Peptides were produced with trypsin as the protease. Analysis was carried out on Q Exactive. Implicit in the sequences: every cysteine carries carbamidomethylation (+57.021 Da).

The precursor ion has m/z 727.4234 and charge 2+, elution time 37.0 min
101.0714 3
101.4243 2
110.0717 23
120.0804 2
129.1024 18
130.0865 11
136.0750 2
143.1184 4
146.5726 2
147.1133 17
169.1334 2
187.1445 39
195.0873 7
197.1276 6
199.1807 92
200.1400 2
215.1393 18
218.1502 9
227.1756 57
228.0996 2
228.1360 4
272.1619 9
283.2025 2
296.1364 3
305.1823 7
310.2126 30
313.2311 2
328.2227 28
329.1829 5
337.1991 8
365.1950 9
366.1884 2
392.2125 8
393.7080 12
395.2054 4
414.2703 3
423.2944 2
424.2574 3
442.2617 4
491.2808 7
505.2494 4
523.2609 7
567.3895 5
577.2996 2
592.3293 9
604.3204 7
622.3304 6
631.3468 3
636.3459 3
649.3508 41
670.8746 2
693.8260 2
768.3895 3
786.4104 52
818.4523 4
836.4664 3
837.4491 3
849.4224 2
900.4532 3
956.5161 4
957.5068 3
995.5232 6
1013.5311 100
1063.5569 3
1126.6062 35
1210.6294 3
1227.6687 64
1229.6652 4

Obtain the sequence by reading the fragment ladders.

A precursor at m/z 727.4234 with charge 2+ means a neutral mass of 1452.832 Da.

Starting from water plus a proton (19.018), the y series reads from the C-terminus:
y1 147.1133: +128.0955 = K
y2 218.1502: +71.0369 = A
y3 305.1823: +87.0321 = S
y4 392.2125: +87.0302 = S
y5 491.2808: +99.0683 = V
y6 592.3293: +101.0485 = T
y7 649.3508: +57.0215 = G
y8 786.4104: +137.0596 = H
y10 956.5161: +170.1057 = tentatively A + V, or G + L/I, order unknown
y11 1013.5311: +57.0150 = G
y12 1126.6062: +113.0751 = L/I
y13 1227.6687: +101.0625 = T
Delta (MH+ - last y): 226.17 = maybe L/I + L/I

b ladder (N-terminus first), start = proton (1.007):
b2 227.1756: +226.1683 = maybe L/I + L/I
b3 328.2227: +101.0471 = T

So far the sequence reads {226.1683}TLG{170.1057}HGTVSSAK, with masses in place of the unread parts. L stands for leucine or isoleucine, which have the same mass.

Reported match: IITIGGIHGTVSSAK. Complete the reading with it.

- II: calculated 226.168, observed 226.1683
- GI: calculated 170.106, observed 170.1057
The peptide's calculated mass is 1452.830 Da.

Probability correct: 0.99
Peak annotations: 110.07 (imm H), 129.10 (y1-H2O), 130.09 (y1-NH3), 147.11 (y1), 187.14 (int(IT-CO)), 195.09 (int(HG)), 197.13 (int(IT-H2O)), 199.18 (a2), 200.14 (y2-H2O), 215.14 (int(IT)), 218.15 (y2), 227.18 (b2), 228.14 (int(IGG)), 272.16 (int(TIG)), 296.14 (int(HGT)), 305.18 (y3), 310.21 (b3-H2O), 328.22 (b3), 329.18 (int(TIGG)), 365.20 (int(GGIH)), 392.21 (y4), 393.71 (y8++), 395.21 (int(HGTV)), 423.29 (b4-H2O), 491.28 (y5), 592.33 (y6), 631.35 (y7-H2O), 649.35 (y7), 670.87 (y14++), 768.39 (y8-H2O), 786.41 (y8), 956.52 (y10), 995.52 (y11-H2O), 1013.53 (y11), 1126.61 (y12), 1210.63 (y13-NH3), 1227.67 (y13)